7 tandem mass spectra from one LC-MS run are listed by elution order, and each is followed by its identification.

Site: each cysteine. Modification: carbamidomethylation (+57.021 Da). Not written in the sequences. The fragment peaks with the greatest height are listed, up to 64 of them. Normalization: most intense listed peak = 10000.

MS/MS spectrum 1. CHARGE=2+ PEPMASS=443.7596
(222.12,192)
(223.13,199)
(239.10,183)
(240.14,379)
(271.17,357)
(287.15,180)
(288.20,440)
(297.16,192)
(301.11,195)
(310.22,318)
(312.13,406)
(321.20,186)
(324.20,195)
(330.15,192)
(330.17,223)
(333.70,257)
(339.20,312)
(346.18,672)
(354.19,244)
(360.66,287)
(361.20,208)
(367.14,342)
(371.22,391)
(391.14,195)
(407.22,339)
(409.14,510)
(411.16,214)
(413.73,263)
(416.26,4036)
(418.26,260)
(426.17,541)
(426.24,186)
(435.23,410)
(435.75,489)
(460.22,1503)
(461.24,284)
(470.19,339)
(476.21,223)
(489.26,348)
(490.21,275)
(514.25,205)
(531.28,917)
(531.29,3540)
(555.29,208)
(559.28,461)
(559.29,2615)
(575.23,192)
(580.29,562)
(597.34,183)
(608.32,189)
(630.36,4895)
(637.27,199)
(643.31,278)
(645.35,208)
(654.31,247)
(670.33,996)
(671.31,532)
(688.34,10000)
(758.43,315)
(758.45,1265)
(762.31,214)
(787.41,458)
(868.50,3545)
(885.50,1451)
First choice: QKVDGAIR [0.99]
Chemical formula: C37H67N13O12; Calculated monoisotopic mass: 885.5032 Da; Share of listed intensity explained: 29%; Bond coverage: 5 of 7; Protein's organism: Caulobacter vibrioides; Measured neutral mass: 885.505 Da; Order taken from the database: G5-A6, I7-R8
Ions assigned: 240.14: b2-NH3; 271.17: y2-NH3; 288.20: y2; 416.26: y4; 531.29: y5; 630.36: y6; 758.45: y7
Another precursor seems to contribute: TVEVNGNR, 2+, precursor 444.73. Ions: 460.22: y4; 559.29: y5; 688.34: y6; 787.41: y7

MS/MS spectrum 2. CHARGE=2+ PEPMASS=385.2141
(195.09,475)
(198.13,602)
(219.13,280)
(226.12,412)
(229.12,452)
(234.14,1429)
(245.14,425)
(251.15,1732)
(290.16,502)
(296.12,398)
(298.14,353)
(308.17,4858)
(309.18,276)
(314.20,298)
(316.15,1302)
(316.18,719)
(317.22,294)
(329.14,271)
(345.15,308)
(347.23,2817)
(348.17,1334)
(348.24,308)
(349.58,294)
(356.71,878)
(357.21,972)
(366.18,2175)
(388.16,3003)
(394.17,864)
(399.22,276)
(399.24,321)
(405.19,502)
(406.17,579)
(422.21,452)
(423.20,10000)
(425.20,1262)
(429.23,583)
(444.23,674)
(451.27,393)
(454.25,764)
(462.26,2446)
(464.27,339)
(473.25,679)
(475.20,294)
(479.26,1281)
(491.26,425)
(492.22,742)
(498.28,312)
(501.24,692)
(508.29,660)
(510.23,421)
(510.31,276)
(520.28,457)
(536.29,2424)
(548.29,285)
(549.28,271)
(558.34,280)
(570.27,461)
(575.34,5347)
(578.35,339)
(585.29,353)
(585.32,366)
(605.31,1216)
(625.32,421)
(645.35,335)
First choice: GHLDLSK [0.99]
Chemical formula: C33H56N10O11; Calculated monoisotopic mass: 768.4130 Da; Share of listed intensity explained: 64%; Bond coverage: 5 of 6; Protein's organism: Caulobacter vibrioides; Measured neutral mass: 768.414 Da; Order taken from the database: S6-K7
Ions assigned: 195.09: b2; 229.12: internal-LD; 234.14: y2; 251.15: internal-HL; 290.16: b3-H2O; 298.14: internal-DLS-H2O; 308.17: b3; 316.15: internal-DLS; 347.23: y3; 356.71: y6++; 366.18: internal-HLD; 405.19: b4-H2O; 423.20: b4; 429.23: internal-LDLS; 462.26: y4; 479.26: internal-HLDL; 508.29: a5; 536.29: b5; 575.34: y5; 605.31: b6-H2O

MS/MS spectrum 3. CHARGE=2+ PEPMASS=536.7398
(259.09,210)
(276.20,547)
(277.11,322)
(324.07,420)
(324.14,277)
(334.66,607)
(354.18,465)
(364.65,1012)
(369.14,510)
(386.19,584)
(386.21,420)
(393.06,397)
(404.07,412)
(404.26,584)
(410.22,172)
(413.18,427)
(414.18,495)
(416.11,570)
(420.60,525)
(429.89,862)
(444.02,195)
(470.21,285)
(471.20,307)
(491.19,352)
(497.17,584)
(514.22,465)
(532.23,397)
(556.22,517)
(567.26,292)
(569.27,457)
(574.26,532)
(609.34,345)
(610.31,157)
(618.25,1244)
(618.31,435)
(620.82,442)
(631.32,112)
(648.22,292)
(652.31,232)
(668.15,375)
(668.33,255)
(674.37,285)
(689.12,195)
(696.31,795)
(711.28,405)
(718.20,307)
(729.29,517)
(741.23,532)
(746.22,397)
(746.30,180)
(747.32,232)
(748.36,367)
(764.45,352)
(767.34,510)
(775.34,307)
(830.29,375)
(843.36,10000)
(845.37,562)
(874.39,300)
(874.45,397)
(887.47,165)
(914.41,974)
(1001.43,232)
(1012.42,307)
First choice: ASAPQGFHEE [0.99]
Chemical formula: C46H65N13O17; Calculated monoisotopic mass: 1071.4621 Da; Share of listed intensity explained: 46%; Bond coverage: 6 of 9; Protein's organism: Caulobacter vibrioides; Measured neutral mass: 1071.465 Da; Order taken from the database: G6-H8
Ions assigned: 259.09: y2-H2O; 277.11: y2; 364.65: y6-H2O++; 413.18: y7-H2O++; 414.18: internal-FHE; 470.21: internal-QGFH; 471.20: internal-GFHE; 618.25: y5; 696.31: internal-PQGFHE; 729.29: y6-NH3; 746.30: y6; 843.36: y7; 914.41: y8; 1001.43: y9

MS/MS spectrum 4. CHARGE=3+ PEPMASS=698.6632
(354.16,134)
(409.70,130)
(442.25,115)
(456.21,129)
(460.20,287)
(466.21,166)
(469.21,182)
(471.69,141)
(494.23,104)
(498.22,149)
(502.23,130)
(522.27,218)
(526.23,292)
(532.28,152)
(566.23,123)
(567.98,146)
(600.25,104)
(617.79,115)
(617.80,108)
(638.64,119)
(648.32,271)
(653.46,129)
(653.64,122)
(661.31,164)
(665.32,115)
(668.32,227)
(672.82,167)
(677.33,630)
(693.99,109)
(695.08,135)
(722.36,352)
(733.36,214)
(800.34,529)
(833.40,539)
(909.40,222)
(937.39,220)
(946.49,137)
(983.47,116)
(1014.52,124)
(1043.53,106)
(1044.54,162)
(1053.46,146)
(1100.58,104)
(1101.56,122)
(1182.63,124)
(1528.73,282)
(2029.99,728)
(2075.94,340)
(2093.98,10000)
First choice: M[Oxidation]RFDFSHGGPLTAEELDR [0.99]
Chemical formula: C90H136N26O30S; Calculated monoisotopic mass: 2092.9636 Da; Share of listed intensity explained: 73%; Bond coverage: 9 of 17; Protein's organism: Caulobacter vibrioides; Measured neutral mass: 2092.968 Da; Order taken from the database: M1-D4, F5-S6, T12-A13, E15-R18
Ions assigned: 460.20: b7-H2O++; 469.21: b7++; 522.27: y9++; 526.23: b9++; 532.28: y4; 566.23: b4; 661.31: y5; 672.82: b12-H2O++; 677.33: prec-CH4SO+++; 800.34: b6; 833.40: y7; 909.40: a7; 937.39: b7; 946.49: y8; 1043.53: y9; 1100.58: y10; 1528.73: y14; 2093.98: prec

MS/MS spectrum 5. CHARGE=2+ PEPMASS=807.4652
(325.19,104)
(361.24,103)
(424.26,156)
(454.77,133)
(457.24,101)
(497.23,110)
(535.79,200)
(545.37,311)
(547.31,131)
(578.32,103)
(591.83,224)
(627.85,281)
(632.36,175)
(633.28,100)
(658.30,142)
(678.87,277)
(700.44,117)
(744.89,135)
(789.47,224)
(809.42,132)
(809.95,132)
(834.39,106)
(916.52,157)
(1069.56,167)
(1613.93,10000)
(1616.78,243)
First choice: RILTVDNAADLATLK [0.90]
Chemical formula: C70H124N20O23; Calculated monoisotopic mass: 1612.9148 Da; Share of listed intensity explained: 78%; Bond coverage: 4 of 14; Protein's organism: Caulobacter vibrioides; Measured neutral mass: 1612.916 Da; Order taken from the database: R1-D6, N7-D10, T13-K15
Ions assigned: 361.24: y3; 545.37: y5; 591.83: b11++; 916.52: y9; 1069.56: b10; 1613.93: prec

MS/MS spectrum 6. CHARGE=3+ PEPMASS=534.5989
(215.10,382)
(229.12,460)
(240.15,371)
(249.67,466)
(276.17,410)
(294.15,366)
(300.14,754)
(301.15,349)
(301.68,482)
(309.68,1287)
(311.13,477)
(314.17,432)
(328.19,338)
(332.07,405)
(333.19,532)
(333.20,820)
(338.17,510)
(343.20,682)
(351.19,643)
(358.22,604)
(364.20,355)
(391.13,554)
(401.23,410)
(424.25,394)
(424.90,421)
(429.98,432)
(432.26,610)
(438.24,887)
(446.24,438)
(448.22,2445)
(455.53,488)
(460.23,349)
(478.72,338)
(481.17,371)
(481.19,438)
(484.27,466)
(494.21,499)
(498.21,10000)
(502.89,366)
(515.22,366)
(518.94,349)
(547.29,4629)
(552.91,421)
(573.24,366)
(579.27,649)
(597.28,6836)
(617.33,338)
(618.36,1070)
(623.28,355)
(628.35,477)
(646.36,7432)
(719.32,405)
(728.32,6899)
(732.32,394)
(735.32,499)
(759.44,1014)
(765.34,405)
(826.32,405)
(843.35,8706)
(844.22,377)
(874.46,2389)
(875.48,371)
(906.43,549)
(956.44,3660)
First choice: FGKDVVIDMVCYR [0.99]
Chemical formula: C71H112N18O20S2; Calculated monoisotopic mass: 1600.7742 Da; Share of listed intensity explained: 74%; Bond coverage: 8 of 12; Protein's organism: Caulobacter vibrioides; Measured neutral mass: 1600.775 Da; Order taken from the database: F1-K3, C11-R13
Ions assigned: 215.10: internal-DV; 229.12: internal-ID; 301.15: internal-GKD; 314.17: internal-DVV; 328.19: internal-VID; 333.19: b3; 343.20: internal-KDV; 448.22: b4; 478.72: y7++; 498.21: y3; 547.29: b5; 597.28: y4; 618.36: a6; 628.35: b6-H2O; 646.36: b6; 728.32: y5; 759.44: b7; 826.32: y6-NH3; 843.35: y6; 874.46: b8; 956.44: y7

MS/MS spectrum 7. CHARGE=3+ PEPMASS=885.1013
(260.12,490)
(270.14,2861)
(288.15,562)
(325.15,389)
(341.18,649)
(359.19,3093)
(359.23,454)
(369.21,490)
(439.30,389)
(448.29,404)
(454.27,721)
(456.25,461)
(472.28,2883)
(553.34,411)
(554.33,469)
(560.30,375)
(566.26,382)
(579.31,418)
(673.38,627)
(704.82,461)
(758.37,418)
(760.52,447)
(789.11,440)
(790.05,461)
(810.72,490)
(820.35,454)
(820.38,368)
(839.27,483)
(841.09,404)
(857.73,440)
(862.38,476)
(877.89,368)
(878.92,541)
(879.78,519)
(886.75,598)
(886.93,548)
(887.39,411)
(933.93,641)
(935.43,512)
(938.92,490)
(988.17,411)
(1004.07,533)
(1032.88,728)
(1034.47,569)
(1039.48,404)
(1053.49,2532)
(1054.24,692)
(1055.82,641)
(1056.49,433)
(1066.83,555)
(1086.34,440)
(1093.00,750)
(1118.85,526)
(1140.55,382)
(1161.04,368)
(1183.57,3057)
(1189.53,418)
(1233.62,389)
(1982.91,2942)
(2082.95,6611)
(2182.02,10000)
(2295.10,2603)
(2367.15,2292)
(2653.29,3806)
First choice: STVAIVTNIDAEHLDHWGDFDAVK [0.90]
Chemical formula: C118H177N31O39; Calculated monoisotopic mass: 2652.2820 Da; Share of listed intensity explained: 57%; Bond coverage: 8 of 23; Protein's organism: Caulobacter vibrioides; Measured neutral mass: 2652.282 Da; Order taken from the database: S1-V3, T7-I9, A11-L14, D15-D19, F20-K24
Ions assigned: 270.14: b3-H2O; 288.15: b3; 341.18: b4-H2O; 359.19: b4; 454.27: b5-H2O; 472.28: b5; 553.34: b6-H2O; 579.31: y5; 820.38: y14++; 877.89: y15++; 1056.49: y9-H2O; 1183.57: y21++; 1189.53: y10; 2082.95: y18; 2182.02: y19; 2295.10: y20; 2653.29: prec

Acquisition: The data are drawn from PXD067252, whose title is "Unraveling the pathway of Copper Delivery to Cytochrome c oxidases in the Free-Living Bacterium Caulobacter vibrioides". The sample originates from Caulobacter vibrioides NA1000. Conditions of this sample: strain: NA1000; material: whole cells. The enzyme used for digestion was trypsin. These spectra were measured on timsTOF Pro.